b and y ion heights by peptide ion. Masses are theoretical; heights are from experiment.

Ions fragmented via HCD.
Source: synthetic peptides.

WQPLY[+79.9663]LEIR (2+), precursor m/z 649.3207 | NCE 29
MZ=175.119, abundance=2.0, id=y1
MZ=288.203, abundance=4.0, id=y2
MZ=315.145, abundance=15.0, id=b2
MZ=492.252, abundance=35.0, id=y7++
MZ=530.330, abundance=3.0, id=y4
MZ=773.359, abundance=4.0, id=y5
MZ=886.443, abundance=3.0, id=y6
MZ=983.496, abundance=100.0, id=y7

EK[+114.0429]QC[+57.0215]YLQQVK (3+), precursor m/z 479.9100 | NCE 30
MZ=147.113, abundance=25.0, id=y1
MZ=246.181, abundance=12.0, id=y2
MZ=308.195, abundance=5.0, id=y5++
MZ=330.642, abundance=2.0, id=b4++
MZ=372.188, abundance=10.0, id=b2
MZ=374.240, abundance=14.0, id=y3
MZ=412.174, abundance=3.0, id=b5++
MZ=500.246, abundance=13.0, id=b3
MZ=502.298, abundance=61.0, id=y4
MZ=615.382, abundance=100.0, id=y5
MZ=646.309, abundance=4.0, id=b9++
MZ=660.277, abundance=13.0, id=b4
MZ=778.446, abundance=25.0, id=y6
MZ=823.340, abundance=9.0, id=b5
MZ=938.476, abundance=6.0, id=y7

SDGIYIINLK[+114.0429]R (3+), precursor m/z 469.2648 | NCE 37
MZ=175.119, abundance=24.0, id=y1
MZ=203.066, abundance=27.0, id=b2
MZ=260.088, abundance=32.0, id=b3
MZ=265.674, abundance=1.0, id=y3++
MZ=373.172, abundance=16.0, id=b4
MZ=379.238, abundance=1.0, id=y5++
MZ=417.257, abundance=24.0, id=y2
MZ=530.341, abundance=31.0, id=y3
MZ=536.235, abundance=9.0, id=b5
MZ=644.384, abundance=100.0, id=y4
MZ=649.319, abundance=3.0, id=b6
MZ=757.468, abundance=83.0, id=y5
MZ=870.552, abundance=21.0, id=y6
MZ=1033.615, abundance=12.0, id=y7

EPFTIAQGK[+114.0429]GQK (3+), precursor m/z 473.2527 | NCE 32
MZ=147.113, abundance=18.0, id=y1
MZ=227.103, abundance=2.0, id=b2
MZ=275.171, abundance=3.0, id=y2
MZ=287.669, abundance=10.0, id=y4++
MZ=316.180, abundance=2.0, id=y5++
MZ=332.193, abundance=35.0, id=y3
MZ=380.209, abundance=9.0, id=y6++
MZ=415.728, abundance=22.0, id=y7++
MZ=472.270, abundance=14.0, id=y8++
MZ=475.219, abundance=3.0, id=b4
MZ=522.793, abundance=7.0, id=y9++
MZ=574.331, abundance=24.0, id=y4
MZ=588.303, abundance=5.0, id=b5
MZ=596.328, abundance=7.0, id=y10++
MZ=631.352, abundance=100.0, id=y5
MZ=659.340, abundance=4.0, id=b6
MZ=759.411, abundance=28.0, id=y6
MZ=830.448, abundance=83.0, id=y7
MZ=943.532, abundance=15.0, id=y8
MZ=1044.580, abundance=2.0, id=y9

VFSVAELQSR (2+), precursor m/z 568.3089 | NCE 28
MZ=175.119, abundance=2.0, id=y1
MZ=247.144, abundance=32.0, id=b2
MZ=262.151, abundance=4.0, id=y2
MZ=334.176, abundance=14.0, id=b3
MZ=352.190, abundance=2.0, id=y6++
MZ=390.210, abundance=6.0, id=y3
MZ=503.294, abundance=13.0, id=y4
MZ=518.775, abundance=3.0, id=y9++
MZ=632.336, abundance=23.0, id=y5
MZ=703.373, abundance=62.0, id=y6
MZ=802.442, abundance=19.0, id=y7
MZ=889.474, abundance=100.0, id=y8
MZ=961.499, abundance=2.0, id=b9
MZ=1036.542, abundance=9.0, id=y9

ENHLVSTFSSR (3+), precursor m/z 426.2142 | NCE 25
MZ=175.095, abundance=2.0, id=y3++
MZ=175.119, abundance=7.0, id=y1
MZ=248.629, abundance=14.0, id=y4++
MZ=262.151, abundance=12.0, id=y2
MZ=297.156, abundance=2.0, id=b5++
MZ=299.153, abundance=4.0, id=y5++
MZ=349.183, abundance=100.0, id=y3
MZ=381.152, abundance=16.0, id=b3
MZ=494.236, abundance=24.0, id=b4
MZ=496.251, abundance=70.0, id=y4
MZ=593.304, abundance=18.0, id=b5
MZ=597.299, abundance=20.0, id=y5
MZ=680.336, abundance=6.0, id=b6
MZ=684.331, abundance=20.0, id=y6
MZ=781.384, abundance=4.0, id=b7

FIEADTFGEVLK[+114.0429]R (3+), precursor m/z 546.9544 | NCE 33
MZ=175.119, abundance=18.0, id=y1
MZ=261.160, abundance=20.0, id=b2
MZ=315.208, abundance=3.0, id=y4++
MZ=390.202, abundance=5.0, id=b3
MZ=408.240, abundance=3.0, id=y6++
MZ=417.257, abundance=31.0, id=y2
MZ=461.239, abundance=3.0, id=b4
MZ=481.775, abundance=5.0, id=y7++
MZ=530.341, abundance=65.0, id=y3
MZ=576.266, abundance=6.0, id=b5
MZ=625.330, abundance=3.0, id=y10++
MZ=629.409, abundance=51.0, id=y4
MZ=677.314, abundance=10.0, id=b6
MZ=689.852, abundance=5.0, id=y11++
MZ=758.452, abundance=32.0, id=y5
MZ=815.473, abundance=100.0, id=y6
MZ=881.404, abundance=4.0, id=b8
MZ=962.542, abundance=31.0, id=y7
MZ=1063.589, abundance=9.0, id=y8
MZ=1178.616, abundance=8.0, id=y9
MZ=1249.654, abundance=3.0, id=y10

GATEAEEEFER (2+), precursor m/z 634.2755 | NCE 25
MZ=129.066, abundance=5.0, id=b2
MZ=175.119, abundance=7.0, id=y1
MZ=230.114, abundance=18.0, id=b3
MZ=304.162, abundance=7.0, id=y2
MZ=359.156, abundance=8.0, id=b4
MZ=430.193, abundance=10.0, id=b5
MZ=451.230, abundance=13.0, id=y3
MZ=519.722, abundance=3.0, id=y8++
MZ=559.236, abundance=5.0, id=b6
MZ=570.246, abundance=35.0, id=y9++
MZ=580.273, abundance=18.0, id=y4
MZ=605.765, abundance=2.0, id=y10++
MZ=688.278, abundance=3.0, id=b7
MZ=709.315, abundance=40.0, id=y5
MZ=817.321, abundance=3.0, id=b8
MZ=838.358, abundance=68.0, id=y6
MZ=909.395, abundance=100.0, id=y7
MZ=964.389, abundance=2.0, id=b9
MZ=1038.438, abundance=34.0, id=y8
MZ=1139.485, abundance=10.0, id=y9

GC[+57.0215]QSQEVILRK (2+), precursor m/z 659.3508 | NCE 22
MZ=147.113, abundance=50.0, id=y1
MZ=218.059, abundance=59.0, id=b2
MZ=303.214, abundance=73.0, id=y2
MZ=346.118, abundance=26.0, id=b3
MZ=416.298, abundance=57.0, id=y3
MZ=433.150, abundance=15.0, id=b4
MZ=486.795, abundance=18.0, id=y8++
MZ=529.382, abundance=76.0, id=y4
MZ=550.825, abundance=77.0, id=y9++
MZ=586.298, abundance=59.0, id=b10++
MZ=628.450, abundance=60.0, id=y5
MZ=630.840, abundance=50.0, id=y10++
MZ=690.251, abundance=26.0, id=b6
MZ=757.493, abundance=38.0, id=y6
MZ=789.320, abundance=25.0, id=b7
MZ=885.552, abundance=51.0, id=y7
MZ=902.404, abundance=23.0, id=b8
MZ=972.584, abundance=100.0, id=y8
MZ=1015.488, abundance=16.0, id=b9
MZ=1100.642, abundance=68.0, id=y9
MZ=1171.589, abundance=24.0, id=b10

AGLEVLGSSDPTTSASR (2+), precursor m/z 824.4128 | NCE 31
MZ=175.119, abundance=2.0, id=y1
MZ=242.150, abundance=15.0, id=b3
MZ=262.151, abundance=3.0, id=y2
MZ=333.188, abundance=3.0, id=y3
MZ=371.193, abundance=28.0, id=b4
MZ=420.220, abundance=5.0, id=y4
MZ=470.261, abundance=24.0, id=b5
MZ=521.268, abundance=2.0, id=y5
MZ=583.345, abundance=6.0, id=b6
MZ=589.786, abundance=1.0, id=y12++
MZ=719.368, abundance=78.0, id=y7
MZ=834.395, abundance=9.0, id=y8
MZ=921.427, abundance=18.0, id=y9
MZ=1008.459, abundance=23.0, id=y10
MZ=1065.481, abundance=100.0, id=y11
MZ=1178.565, abundance=59.0, id=y12
MZ=1277.633, abundance=15.0, id=y13
MZ=1406.676, abundance=2.0, id=y14